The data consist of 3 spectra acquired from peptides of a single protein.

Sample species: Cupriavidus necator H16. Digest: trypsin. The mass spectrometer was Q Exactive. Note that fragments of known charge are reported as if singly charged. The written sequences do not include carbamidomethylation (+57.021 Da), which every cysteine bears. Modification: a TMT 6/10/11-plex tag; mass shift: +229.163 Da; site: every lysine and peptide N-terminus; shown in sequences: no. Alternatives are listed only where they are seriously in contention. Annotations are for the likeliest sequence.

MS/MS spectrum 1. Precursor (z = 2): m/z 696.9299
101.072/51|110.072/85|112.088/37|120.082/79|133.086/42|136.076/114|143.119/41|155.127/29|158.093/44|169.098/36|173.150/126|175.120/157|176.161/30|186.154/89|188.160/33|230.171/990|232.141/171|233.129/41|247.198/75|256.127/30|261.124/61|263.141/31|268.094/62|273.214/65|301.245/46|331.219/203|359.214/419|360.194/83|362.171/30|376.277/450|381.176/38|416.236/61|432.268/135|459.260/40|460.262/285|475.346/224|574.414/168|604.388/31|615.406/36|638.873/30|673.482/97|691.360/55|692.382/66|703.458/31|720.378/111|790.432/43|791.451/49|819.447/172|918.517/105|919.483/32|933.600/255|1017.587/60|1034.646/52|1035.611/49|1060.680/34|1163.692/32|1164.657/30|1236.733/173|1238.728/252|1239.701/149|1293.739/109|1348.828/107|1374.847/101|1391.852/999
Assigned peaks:
376.277 → y_1 +K
475.346 → y_2 +V
574.414 → y_3 +V
673.482 → y_4 +V
933.600 → y_6 +PY
1034.646 → y_7 +T
359.214 → b_1 +E
460.262 → b_2 +T
720.378 → b_4 +PY
819.447 → b_5 +V
918.517 → b_6 +V
1017.587 → b_7 +V
331.219 → a_1
432.268 → a_2
692.382 → a_4
791.451 → a_5
360.194 → int. PYV
362.171 → int. TPY
459.260 → int. PYVV
136.076 → imm(Y)
230.171 → cleaved tag
Candidate: ETPYVVVK
Confidence in the match: 99%

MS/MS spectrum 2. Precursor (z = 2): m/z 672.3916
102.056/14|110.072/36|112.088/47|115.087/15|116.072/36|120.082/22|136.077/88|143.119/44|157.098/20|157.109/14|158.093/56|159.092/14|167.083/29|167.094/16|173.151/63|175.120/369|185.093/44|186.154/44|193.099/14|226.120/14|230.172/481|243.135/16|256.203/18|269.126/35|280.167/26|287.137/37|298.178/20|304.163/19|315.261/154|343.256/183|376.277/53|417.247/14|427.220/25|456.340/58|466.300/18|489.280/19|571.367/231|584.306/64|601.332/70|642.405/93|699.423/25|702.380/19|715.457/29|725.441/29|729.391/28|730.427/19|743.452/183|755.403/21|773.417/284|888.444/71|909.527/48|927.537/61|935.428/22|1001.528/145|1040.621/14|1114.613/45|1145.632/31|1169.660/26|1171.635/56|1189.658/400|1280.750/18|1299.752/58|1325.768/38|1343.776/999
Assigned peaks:
175.120 → y_1 +R
304.163 → y_2 +E
417.247 → y_3 +I
601.332 → y_5 +PS
702.380 → y_6 +T
773.417 → y_7 +A
888.444 → y_8 +D
1001.528 → y_9 +L
343.256 → b_1 +I
456.340 → b_2 +L
571.367 → b_3 +D
642.405 → b_4 +A
743.452 → b_5 +T
927.537 → b_7 +PS
1040.621 → b_8 +I
1169.660 → b_9 +E
157.109 → y_1-H2O
158.093 → y_1-NH3
287.137 → y_2-NH3
584.306 → y_5-NH3
755.403 → y_7-H2O
725.441 → b_5-H2O
909.527 → b_7-H2O
315.261 → a_1
715.457 → a_5
1343.776 → precursor
157.098 → int. PS-CO
167.083 → int. PS-H2O
185.093 → int. PS
243.135 → int. IE
280.167 → int. PSI-H2O
298.178 → int. PSI
427.220 → int. PSIE
102.056 → imm(E)
112.088 → imm(R-NH3)
230.172 → cleaved tag
Candidate: ILDATPSIER
Confidence in the match: 99%

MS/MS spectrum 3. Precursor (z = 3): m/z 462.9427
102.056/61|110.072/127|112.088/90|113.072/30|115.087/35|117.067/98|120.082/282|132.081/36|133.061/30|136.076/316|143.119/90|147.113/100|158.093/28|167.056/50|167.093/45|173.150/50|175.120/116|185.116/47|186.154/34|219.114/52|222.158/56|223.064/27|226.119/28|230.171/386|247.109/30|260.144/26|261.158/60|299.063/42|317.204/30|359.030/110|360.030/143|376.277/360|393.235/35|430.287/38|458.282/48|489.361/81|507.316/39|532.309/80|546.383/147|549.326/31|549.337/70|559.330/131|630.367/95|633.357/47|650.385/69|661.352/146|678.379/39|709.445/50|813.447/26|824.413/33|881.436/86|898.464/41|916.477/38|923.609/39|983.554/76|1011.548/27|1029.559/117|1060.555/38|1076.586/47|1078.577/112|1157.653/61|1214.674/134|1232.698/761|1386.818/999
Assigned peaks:
376.277 → y_1 +K
489.361 → y_2 +I
546.383 → y_3 +G
709.445 → y_4 +Y
393.235 → b_1 +Y
549.337 → b_2 +R
678.379 → b_3 +E
898.464 → b_5 +YG
1011.548 → b_6 +I
532.309 → b_2-NH3
661.352 → b_3-NH3
824.413 → b_4-NH3
881.436 → b_5-NH3
650.385 → a_3
983.554 → a_6
1386.818 → precursor
102.056 → imm(E)
112.088 → imm(R-NH3)
136.076 → imm(Y)
230.171 → cleaved tag
Candidate: YREYGIK
Confidence in the match: 99%

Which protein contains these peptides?
Gamma-glutamate-cysteine ligase (gshA, Q0KEU8).

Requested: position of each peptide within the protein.
ILDATPSIER (20-29), YREYGIK (271-277), ETPYVVVK (278-285).

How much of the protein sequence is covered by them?
Together they cover 25 out of 431 residues (6%).